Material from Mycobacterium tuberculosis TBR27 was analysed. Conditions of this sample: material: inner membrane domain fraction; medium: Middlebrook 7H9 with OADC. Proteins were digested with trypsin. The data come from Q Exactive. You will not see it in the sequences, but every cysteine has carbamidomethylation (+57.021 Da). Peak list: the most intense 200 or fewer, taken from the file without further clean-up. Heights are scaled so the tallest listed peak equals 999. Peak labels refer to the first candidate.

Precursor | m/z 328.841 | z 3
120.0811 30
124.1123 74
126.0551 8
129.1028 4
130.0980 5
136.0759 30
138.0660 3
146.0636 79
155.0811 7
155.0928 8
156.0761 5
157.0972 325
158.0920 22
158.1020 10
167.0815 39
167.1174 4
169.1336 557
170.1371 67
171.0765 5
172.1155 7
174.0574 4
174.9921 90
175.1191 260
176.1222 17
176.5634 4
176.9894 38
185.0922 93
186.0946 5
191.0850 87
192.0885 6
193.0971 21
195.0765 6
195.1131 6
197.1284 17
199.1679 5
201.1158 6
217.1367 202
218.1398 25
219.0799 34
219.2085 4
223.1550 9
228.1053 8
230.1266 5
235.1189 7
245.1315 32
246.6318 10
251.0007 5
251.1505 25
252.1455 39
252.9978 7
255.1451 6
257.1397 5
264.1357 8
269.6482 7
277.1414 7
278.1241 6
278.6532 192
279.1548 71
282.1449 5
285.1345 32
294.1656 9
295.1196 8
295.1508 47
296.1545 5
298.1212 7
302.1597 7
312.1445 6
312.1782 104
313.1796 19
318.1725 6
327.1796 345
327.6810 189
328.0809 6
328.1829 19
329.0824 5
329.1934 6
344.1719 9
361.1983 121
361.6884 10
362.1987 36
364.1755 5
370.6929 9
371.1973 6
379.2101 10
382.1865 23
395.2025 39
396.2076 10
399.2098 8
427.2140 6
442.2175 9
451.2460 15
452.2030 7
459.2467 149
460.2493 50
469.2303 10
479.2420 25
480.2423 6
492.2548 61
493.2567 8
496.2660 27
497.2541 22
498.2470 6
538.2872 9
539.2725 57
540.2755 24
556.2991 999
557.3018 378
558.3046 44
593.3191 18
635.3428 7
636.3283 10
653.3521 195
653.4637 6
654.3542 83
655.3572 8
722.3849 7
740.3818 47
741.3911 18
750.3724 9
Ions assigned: 120.0811 (immonium F), 157.0972 (internal SP-28), 158.0920 (y(1)-17), 158.1020 (internal SP-28 M+1), 167.0815 (internal SP-18), 167.1174 (internal PP-28), 175.1191 (y(1)), 176.1222 (y(1) M+1), 185.0922 (internal SP), 186.0946 (internal SP M+1), 191.0850 (internal MS-28), 192.0885 (internal MS-28 M+1), 195.1131 (internal PP), 217.1367 (a(2)), 218.1398 (a(2) M+1), 219.0799 (internal MS), 230.1266 (y(3)(2+)), 245.1315 (b(2)), 257.1397 (internal FH-28), 264.1357 (internal SPP-18), 278.6532 (y(4)(2+)), 279.1548 (y(4)(2+) M+1), 282.1449 (internal SPP), 285.1345 (internal FH), 294.1656 (y(2)-18), 295.1508 (y(2)-17), 296.1545 (y(2)-17 M+1), 312.1782 (y(2)), 313.1796 (y(2) M+1), 327.1796 (y(5)(2+)), 327.6810 (y(5)(2+) M+1), 328.1829 (y(5)(2+) M+2), 361.6884 (y(6)-18(2+)), 370.6929 (y(6)(2+)), 371.1973 (y(6)(2+) M+1), 382.1865 (internal PFH), 427.2140 (y(7)-18(2+)), 442.2175 (y(3)-17), 459.2467 (y(3)), 460.2493 (y(3) M+1), 479.2420 (internal PPFH), 480.2423 (internal PPFH M+1), 538.2872 (y(4)-18), 539.2725 (y(4)-17), 540.2755 (y(4)-17 M+1), 556.2991 (y(4)), 557.3018 (y(4) M+1), 558.3046 (y(4) M+2), 636.3283 (y(5)-17), 653.3521 (y(5)), 654.3542 (y(5) M+1), 655.3572 (y(5) M+2), 740.3818 (y(6)), 741.3911 (y(6) M+1)
Matches:
#1 LMSPPFHR, probability 99%
Modifications: none
Calculated monoisotopic mass: 983.5011 Da
Intensity explained: 72%
Protein match: Putative cytochrome P450 135B1 (cyp135B1, P9WPM9)
Taxon: Mycobacterium tuberculosis
Precursor neutral mass: 983.501 Da
Residues whose order the peaks leave open: L1-M2